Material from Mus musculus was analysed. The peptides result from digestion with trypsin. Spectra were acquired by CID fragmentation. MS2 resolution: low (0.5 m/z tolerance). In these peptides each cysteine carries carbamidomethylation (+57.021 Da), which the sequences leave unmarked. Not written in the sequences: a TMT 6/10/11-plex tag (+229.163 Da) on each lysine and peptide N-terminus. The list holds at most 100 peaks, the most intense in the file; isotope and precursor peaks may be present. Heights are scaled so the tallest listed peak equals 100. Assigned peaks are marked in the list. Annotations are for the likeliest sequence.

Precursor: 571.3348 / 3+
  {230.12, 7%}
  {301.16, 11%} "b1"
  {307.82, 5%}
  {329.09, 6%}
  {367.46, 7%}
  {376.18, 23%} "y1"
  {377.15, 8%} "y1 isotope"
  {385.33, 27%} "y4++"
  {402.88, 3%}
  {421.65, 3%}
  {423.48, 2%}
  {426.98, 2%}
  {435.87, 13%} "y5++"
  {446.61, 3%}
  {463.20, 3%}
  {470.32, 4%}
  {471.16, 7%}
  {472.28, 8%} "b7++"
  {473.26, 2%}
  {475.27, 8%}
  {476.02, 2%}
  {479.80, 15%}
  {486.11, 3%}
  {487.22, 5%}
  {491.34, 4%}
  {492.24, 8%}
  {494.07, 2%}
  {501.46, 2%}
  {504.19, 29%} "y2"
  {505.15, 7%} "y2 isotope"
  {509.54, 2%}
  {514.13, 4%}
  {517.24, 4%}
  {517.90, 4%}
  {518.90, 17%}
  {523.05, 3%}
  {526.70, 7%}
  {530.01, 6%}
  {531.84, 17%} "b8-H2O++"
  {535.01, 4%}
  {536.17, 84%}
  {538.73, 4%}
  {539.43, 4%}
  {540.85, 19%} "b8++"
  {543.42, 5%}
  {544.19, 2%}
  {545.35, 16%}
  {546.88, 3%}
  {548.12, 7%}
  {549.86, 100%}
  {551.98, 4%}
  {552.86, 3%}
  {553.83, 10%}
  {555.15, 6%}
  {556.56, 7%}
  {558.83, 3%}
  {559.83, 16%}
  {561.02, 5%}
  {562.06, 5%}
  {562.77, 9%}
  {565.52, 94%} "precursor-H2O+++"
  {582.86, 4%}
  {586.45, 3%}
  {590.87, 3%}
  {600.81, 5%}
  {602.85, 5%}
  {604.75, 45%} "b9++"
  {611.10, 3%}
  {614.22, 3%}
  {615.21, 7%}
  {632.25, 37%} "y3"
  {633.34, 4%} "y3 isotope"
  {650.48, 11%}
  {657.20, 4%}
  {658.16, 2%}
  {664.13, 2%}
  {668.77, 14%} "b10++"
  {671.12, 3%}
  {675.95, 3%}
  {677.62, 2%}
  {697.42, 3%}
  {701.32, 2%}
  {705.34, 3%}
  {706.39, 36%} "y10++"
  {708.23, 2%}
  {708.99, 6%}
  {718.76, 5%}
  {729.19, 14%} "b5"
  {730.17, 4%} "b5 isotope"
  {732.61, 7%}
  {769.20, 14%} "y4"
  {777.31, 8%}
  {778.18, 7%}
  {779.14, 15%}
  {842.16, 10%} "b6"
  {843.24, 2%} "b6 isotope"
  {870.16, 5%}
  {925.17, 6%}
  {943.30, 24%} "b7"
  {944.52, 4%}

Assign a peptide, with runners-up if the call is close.
APPAYLTHQQK
How sure: 0.99
Lower-ranked matches: none in contention

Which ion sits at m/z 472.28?
The ion b7++ accounts for m/z 472.28: the first 7 residues (APPAYLT), charge 2+.